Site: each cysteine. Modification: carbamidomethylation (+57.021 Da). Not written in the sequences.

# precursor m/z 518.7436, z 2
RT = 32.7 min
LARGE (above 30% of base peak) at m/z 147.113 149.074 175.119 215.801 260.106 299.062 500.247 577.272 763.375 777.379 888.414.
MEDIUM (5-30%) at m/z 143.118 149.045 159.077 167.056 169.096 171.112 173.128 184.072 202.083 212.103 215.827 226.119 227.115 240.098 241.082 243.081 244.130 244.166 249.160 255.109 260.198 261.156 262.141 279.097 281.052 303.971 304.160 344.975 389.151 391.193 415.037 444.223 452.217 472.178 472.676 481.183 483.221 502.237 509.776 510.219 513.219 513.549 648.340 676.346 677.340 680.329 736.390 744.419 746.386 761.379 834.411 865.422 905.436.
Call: MQEEMQIK
Conf.: high
Runners-up: n/a
Bond coverage: 5 of 7
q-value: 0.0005
Species: Bos taurus
Observed mass: 1035.473 Da
Order taken from the database: E4-Q6
Annotation:
  147.11 y1+
  243.08 b2-NH3+
  260.11 b2+
  260.20 y2+
  389.15 b3+
  444.22 y7-H2O++
  648.34 y5+
  777.38 y6+
  888.41 y7-NH3+
  905.44 y7+
Looks chimeric with: GGSASVWSER (2+), giving y1+ 175.12, b3+ 202.08, y2+ 304.16, y3+ 391.19, y4+ 577.27, y5+ 676.35, y6+ 763.38, y7+ 834.41

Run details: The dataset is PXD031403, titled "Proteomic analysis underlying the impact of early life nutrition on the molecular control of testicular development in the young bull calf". Biological source: Bos taurus. Proteins were proteolysed with trypsin. The instrument in this experiment was Q Exactive; ions were fragmented by HCD.